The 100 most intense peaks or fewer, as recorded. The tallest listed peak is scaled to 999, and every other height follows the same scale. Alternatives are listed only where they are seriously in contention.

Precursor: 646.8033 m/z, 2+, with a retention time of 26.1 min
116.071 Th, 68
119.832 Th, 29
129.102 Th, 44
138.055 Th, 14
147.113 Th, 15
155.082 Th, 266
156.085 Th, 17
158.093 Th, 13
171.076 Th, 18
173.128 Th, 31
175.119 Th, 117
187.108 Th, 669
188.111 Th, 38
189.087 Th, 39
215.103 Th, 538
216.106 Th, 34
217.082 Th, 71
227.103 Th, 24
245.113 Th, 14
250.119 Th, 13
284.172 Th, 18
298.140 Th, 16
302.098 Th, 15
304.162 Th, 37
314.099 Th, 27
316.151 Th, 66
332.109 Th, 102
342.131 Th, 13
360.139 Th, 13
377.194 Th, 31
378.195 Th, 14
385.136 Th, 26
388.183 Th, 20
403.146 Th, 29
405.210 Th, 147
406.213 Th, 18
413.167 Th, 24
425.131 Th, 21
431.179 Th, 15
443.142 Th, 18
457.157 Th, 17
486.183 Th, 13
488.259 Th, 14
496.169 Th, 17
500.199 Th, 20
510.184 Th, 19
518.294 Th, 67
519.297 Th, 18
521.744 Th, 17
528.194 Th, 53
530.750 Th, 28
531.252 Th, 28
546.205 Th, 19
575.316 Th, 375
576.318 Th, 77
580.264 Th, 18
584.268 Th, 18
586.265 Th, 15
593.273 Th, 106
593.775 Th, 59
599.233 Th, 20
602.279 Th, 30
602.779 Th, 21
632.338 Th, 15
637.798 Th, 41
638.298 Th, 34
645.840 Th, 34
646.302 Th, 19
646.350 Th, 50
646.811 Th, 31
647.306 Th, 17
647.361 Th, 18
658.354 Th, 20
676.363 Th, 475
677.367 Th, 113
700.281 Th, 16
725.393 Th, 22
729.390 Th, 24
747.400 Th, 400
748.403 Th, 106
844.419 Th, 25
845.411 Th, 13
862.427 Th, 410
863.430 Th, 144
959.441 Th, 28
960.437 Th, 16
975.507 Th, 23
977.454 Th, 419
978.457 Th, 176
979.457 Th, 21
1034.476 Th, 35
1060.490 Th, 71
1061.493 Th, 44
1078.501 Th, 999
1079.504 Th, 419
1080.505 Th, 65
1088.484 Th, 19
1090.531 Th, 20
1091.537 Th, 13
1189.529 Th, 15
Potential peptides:
1. AE(+14.02)TDDATGLTER, strong, 85%
PTMs: methylation on E2 | Theoretical neutral mass: 1291.5892 Da | Precursor mass error: +2.2 ppm | Explained intensity: 84%
Matched peaks: 158.09 = y_1-NH3, 175.12 = y_1, 187.11 = a_2, 188.11 = a_2 M+1, 189.09 = internal TD-CO, 215.10 = b_2, 216.11 = b_2 M+1, 217.08 = internal TD, 227.10 = internal E(+14.02)T-H2O, 245.11 = internal E(+14.02)T, 298.14 = b_3-H2O, 302.10 = internal DDA, 304.16 = y_2, 314.10 = internal TDD-H2O, 316.15 = b_3, 332.11 = internal TDD, 342.13 = internal E(+14.02)TD-H2O, 360.14 = internal E(+14.02)TD, 388.18 = y_3-NH3, 403.15 = internal TDDA, 405.21 = y_3, 406.21 = y_3 M+1, 413.17 = b_4-H2O, 431.18 = b_4, 518.29 = y_4, 519.30 = y_4 M+1, 528.19 = b_5-H2O, 530.75 = y_10-H2O²⁺, 531.25 = y_10-H2O²⁺ M+1, 546.21 = b_5, 575.32 = y_5, 576.32 = y_5 M+1, 599.23 = b_6-H2O, 602.28 = y_11-H2O²⁺, 602.78 = y_11-H2O²⁺ M+1, 637.80 = p-H2O²⁺, 638.30 = p-H2O²⁺ M+1, 658.35 = y_6-H2O, 676.36 = y_6, 677.37 = y_6 M+1, 700.28 = b_7-H2O, 729.39 = y_7-H2O, 747.40 = y_7, 748.40 = y_7 M+1, 844.42 = y_8-H2O, 862.43 = y_8, 863.43 = y_8 M+1, 959.44 = y_9-H2O, 960.44 = y_9-H2O M+1, 977.45 = y_9, 978.46 = y_9 M+1, 979.46 = y_9 M+2, 1060.49 = y_10-H2O, 1061.49 = y_10-H2O M+1, 1078.50 = y_10, 1079.50 = y_10 M+1, 1080.51 = y_10 M+2

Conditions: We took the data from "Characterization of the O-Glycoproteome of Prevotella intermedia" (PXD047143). The sample comes from Prevotella intermedia ATCC 25611 = DSM 20706. Recorded for this sample: strain: ATCC 25611. The sample was digested using trypsin. Instrument used: Orbitrap Fusion Lumos. Fragmentation used: HCD.